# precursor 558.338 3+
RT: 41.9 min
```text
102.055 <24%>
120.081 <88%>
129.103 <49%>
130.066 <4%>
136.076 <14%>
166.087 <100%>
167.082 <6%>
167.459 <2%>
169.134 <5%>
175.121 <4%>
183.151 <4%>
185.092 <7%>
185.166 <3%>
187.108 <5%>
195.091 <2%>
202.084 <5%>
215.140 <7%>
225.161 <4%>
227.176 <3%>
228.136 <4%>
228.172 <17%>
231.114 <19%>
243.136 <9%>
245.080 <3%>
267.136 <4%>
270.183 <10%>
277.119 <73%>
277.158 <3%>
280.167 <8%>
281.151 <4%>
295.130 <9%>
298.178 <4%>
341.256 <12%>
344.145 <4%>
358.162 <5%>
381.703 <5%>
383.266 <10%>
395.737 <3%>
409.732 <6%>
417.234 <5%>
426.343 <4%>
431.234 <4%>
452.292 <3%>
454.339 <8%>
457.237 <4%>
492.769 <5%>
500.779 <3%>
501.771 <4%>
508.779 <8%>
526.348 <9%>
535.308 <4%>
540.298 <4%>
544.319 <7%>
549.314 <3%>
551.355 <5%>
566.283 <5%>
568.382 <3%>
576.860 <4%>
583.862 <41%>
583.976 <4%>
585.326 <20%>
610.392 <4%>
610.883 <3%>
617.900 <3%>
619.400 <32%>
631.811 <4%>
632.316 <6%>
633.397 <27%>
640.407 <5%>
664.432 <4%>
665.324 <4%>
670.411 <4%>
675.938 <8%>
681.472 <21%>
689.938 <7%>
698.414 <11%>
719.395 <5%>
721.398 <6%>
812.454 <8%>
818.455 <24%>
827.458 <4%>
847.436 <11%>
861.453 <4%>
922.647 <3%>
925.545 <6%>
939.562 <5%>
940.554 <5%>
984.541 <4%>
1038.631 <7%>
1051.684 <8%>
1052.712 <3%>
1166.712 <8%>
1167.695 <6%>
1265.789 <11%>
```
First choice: VKILNIKLEDVIEF - very high
PTMs: none
Elemental formula: C79H133N17O22
Calculated mass: 1671.9811 Da
Intensity explained: 52%
Bond coverage: 11 of 13
Taxon: Methanococcus maripaludis
Neutral mass: 1671.992 Da
Peak labels:
102.055 imm(E)
120.081 imm(F)
166.087 y1+
215.140 internal LE-CO
227.176 internal IL
228.136 internal LN
228.172 b2+
243.136 internal LE
277.119 y2-H2O+
295.130 y2+
341.256 b3+
344.145 internal EDV
358.162 internal LED
426.343 a4+
454.339 b4+
526.348 b9++
551.355 b5-NH3+
568.382 b5+
583.862 b10++
633.397 b11++
681.472 b6+
689.938 b12++
922.647 b8+
1051.684 b9+
1166.712 b10+
1265.789 b11+

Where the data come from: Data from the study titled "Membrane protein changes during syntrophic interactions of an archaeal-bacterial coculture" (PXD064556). Organisms in this study: Nitratidesulfovibrio vulgaris str. Hildenborough and Methanococcus maripaludis S2. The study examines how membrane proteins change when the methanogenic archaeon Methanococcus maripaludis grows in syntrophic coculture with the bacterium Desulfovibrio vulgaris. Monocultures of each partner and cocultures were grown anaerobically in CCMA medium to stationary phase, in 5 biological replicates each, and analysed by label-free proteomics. Recorded for this sample: treatment: monoculture; material: whole cells; medium: CCMA medium, anaerobic, 37 °C; time: stationary phase. Digestion of the proteins employed trypsin. Fragment spectra were generated by HCD and measured on Orbitrap Exploris 480.